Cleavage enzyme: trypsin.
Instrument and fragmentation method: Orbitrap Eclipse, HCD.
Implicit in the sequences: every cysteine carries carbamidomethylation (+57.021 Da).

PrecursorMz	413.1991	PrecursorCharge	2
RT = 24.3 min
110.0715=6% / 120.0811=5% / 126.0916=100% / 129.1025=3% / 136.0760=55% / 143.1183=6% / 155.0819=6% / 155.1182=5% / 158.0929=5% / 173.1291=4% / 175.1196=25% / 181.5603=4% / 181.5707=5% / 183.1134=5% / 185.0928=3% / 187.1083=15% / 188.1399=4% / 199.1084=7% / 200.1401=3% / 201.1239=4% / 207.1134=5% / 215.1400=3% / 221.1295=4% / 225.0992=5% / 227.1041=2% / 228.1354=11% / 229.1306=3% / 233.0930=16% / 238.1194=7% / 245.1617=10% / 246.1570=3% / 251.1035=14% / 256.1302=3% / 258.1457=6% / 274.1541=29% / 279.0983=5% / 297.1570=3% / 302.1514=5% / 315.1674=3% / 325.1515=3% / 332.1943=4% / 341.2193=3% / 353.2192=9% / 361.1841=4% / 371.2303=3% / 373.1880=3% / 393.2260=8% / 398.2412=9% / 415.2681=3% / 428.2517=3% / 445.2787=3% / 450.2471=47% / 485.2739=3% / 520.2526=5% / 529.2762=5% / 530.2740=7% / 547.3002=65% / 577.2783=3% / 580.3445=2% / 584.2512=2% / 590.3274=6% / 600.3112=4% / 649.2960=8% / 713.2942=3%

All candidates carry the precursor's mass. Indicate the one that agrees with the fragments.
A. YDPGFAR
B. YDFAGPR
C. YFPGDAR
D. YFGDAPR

Best fit: A

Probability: 0.99
What each peak is:
m/z 120.08: immonium F
m/z 136.08: immonium Y
m/z 155.08: PG internal
m/z 158.09: y1-NH3+
m/z 175.12: y1+
m/z 229.13: y2-NH3+
m/z 246.16: y2+
m/z 251.10: a2+
m/z 274.15: y5++
m/z 279.10: b2+
m/z 302.15: PGF internal
m/z 373.19: PGFA internal
m/z 393.23: y3+
m/z 450.25: y4+
m/z 530.27: y5-NH3+
m/z 547.30: y5+